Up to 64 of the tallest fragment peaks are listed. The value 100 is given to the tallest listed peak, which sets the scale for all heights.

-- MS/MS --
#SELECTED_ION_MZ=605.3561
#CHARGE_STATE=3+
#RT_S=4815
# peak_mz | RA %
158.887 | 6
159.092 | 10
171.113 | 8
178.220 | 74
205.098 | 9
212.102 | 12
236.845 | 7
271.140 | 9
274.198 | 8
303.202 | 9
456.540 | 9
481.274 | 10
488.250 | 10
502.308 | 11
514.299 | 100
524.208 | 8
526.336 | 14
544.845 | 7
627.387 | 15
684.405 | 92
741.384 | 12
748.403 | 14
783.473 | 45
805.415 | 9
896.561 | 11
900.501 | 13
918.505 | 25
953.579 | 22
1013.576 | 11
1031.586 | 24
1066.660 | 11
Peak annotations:
ion	m/z
y3	303.202
y5	514.299
y6	627.387
y7	684.405
y8	783.473
y9	896.561
y10	953.579
y11	1066.660
b2	205.098
b6	748.403
b8	918.505
b9	1031.586
b5-18	488.250
b8-18	900.501
b9-18	1013.576
int(IG)	171.113
int(PN)	212.102
int(NVG)	271.140
int(LK[+114.0429]IG)	526.336
Call: FGTSLK[+114.0429]IGIVGLPNVGK - firm
Theoretical neutral mass: 1813.0462 Da
Protein: Obg-like ATPase 1 (OLA1, Q9NTK5)
Residues: 19-35
Organism: Homo sapiens
Observed mass: 1813.046 Da
Order not fixed by the main ion series: F1-G2, T3-K6, P13-N14, V15-K17

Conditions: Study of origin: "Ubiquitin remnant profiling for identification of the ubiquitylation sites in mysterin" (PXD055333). Taxon: Homo sapiens. Digested with trypsin. Acquisition: HCD on Orbitrap Fusion Lumos.